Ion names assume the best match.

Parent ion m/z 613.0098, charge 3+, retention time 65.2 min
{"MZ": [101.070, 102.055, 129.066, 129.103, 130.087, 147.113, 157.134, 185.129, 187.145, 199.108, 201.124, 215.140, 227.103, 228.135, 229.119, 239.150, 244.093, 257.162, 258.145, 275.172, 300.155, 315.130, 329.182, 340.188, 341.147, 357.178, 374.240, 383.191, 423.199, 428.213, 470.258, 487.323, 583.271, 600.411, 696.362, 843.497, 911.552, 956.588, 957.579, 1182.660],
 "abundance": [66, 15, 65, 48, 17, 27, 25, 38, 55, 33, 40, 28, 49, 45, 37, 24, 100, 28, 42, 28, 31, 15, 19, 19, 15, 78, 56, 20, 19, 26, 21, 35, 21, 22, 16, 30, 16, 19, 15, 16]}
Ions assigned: 101.070 is a2 | 102.055 is immonium E | 129.066 is b2 | 129.103 is y1-H2O | 130.087 is y1-NH3 | 147.113 is y1 | 157.134 is internal LA-CO | 185.129 is internal LA | 199.108 is internal PE-CO | 201.124 is internal DL-CO | 227.103 is internal PE | 228.135 is internal LN | 229.119 is internal DL | 244.093 is b3 | 257.162 is y2-H2O | 258.145 is y2-NH3 | 275.172 is y2 | 300.155 is internal ADL | 329.182 is a4 | 340.188 is internal PEL | 341.147 is internal NPE | 357.178 is b4 | 374.240 is y3 | 428.213 is b5 | 487.323 is y4 | 583.271 is internal PELNE | 600.411 is y5 | 696.362 is internal PELNEL | 843.497 is y7 | 956.588 is y8
Leading candidate: GADLALNPELNELIVQK (99%)
Modified residues: none
Calculated mass: 1835.9993 Da
Precursor error: +4.5 ppm
Bonds covered: 11 of 16
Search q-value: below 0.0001
Source protein: pyridoxal kinase (pdxK, A0A0B7GWD6)
Residues: 112-128
Neutral mass: 1836.008 Da

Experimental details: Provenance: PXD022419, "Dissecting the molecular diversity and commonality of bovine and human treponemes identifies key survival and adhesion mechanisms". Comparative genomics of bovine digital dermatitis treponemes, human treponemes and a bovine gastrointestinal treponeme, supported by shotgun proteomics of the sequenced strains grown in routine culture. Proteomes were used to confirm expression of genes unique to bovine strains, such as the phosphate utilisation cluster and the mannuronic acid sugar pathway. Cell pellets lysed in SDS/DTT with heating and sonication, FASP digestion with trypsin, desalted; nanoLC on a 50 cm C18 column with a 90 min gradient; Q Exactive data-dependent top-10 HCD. Digestion was done with trypsin. What were the spectra measured on? Q Exactive.